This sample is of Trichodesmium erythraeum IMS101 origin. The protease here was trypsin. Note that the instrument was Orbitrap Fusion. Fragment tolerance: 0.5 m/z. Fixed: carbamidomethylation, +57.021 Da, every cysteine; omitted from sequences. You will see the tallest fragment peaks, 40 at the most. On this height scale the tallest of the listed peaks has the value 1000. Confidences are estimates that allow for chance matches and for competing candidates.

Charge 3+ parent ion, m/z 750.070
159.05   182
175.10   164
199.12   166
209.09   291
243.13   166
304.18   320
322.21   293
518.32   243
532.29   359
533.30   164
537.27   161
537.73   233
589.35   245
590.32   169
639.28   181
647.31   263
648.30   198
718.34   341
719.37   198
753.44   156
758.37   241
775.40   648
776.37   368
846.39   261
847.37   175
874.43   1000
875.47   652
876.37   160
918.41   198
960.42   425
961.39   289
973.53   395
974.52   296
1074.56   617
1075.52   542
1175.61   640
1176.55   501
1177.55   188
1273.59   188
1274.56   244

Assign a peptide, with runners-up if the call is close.
- HALPLGEQNLTTVVQETIER (99%)

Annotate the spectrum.
175.10 → y1
209.09 → b2
304.18 → y2
322.21 → b3
518.32 → y4
532.29 → b5
533.30 → b5 iso1
537.27 → b10++
589.35 → b6
647.31 → y5
718.34 → b7
719.37 → b7 iso1
758.37 → y6-NH3
775.40 → y6
776.37 → y6 iso1
846.39 → b8
847.37 → b8 iso1
874.43 → y7
875.47 → y7 iso1
960.42 → b9
961.39 → b9 iso1
973.53 → y8
974.52 → y8 iso1
1074.56 → y9
1175.61 → y10
1176.55 → y10 iso1

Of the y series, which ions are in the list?
y1, y2, y4, y5, y6, y7, y8, y9 and y10.

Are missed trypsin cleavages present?
Missed cleavages: none.